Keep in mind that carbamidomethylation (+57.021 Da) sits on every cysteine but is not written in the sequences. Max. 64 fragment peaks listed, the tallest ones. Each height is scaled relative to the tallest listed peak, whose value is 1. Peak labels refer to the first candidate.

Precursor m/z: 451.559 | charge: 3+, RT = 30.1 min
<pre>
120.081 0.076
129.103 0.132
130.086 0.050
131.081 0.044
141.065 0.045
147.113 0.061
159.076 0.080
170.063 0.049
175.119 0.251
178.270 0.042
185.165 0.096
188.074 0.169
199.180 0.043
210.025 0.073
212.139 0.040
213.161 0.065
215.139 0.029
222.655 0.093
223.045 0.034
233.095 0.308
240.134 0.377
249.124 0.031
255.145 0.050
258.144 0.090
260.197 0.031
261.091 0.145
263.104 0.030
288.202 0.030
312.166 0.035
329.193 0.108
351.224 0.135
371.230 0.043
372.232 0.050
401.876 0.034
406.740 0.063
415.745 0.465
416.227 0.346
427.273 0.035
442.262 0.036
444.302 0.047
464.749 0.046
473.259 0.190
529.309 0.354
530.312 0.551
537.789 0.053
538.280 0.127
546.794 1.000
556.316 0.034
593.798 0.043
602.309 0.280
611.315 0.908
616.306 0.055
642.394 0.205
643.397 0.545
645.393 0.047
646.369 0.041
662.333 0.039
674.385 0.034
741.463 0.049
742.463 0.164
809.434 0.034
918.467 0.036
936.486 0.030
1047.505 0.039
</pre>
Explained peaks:
| m/z | ion |
|---|---|
| 546.794 | y8++ |
| 611.315 | y9++ |
| 415.745 | y6++ |
| 233.095 | a2 |
| 602.309 | y9-H2O++ |
| 175.119 | y1 |
| 473.259 | y7++ |
| 261.091 | b2 |
| 351.224 | y5++ |
| 538.280 | y8-NH3++ |
| 222.655 | y3++ |
| 120.081 | immonium F |
| 406.740 | y6-H2O++ |
| 537.789 | y8-H2O++ |
| 444.302 | y3 |
| 464.749 | y7-NH3++ |
| 427.273 | y3-NH3 |
| 556.316 | y4-NH3 |
| 263.104 | internal-FD |
Shortlist:
* MEFDEKELRR - 99%
Theoretical neutral mass: 1351.6554 Da
Explained intensity: 48%
Bond coverage: 7 of 9
Likely also present: GTVLLSGPR (2+, m/z 450.27): b2 159.076, b3 258.144, y3 329.193, b4 371.230, y4 416.227, y5 529.309, y6 642.394, y7 741.463

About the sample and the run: The sample material stems from Mus musculus. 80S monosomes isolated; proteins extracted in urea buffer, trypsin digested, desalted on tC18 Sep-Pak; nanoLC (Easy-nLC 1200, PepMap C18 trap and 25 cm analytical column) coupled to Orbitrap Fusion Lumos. Experimental condition: material: brain; time: adult; extract: 80S ribosome (monosome) proteins. Digest: trypsin. Instrument and fragmentation method: Orbitrap Fusion Lumos, HCD.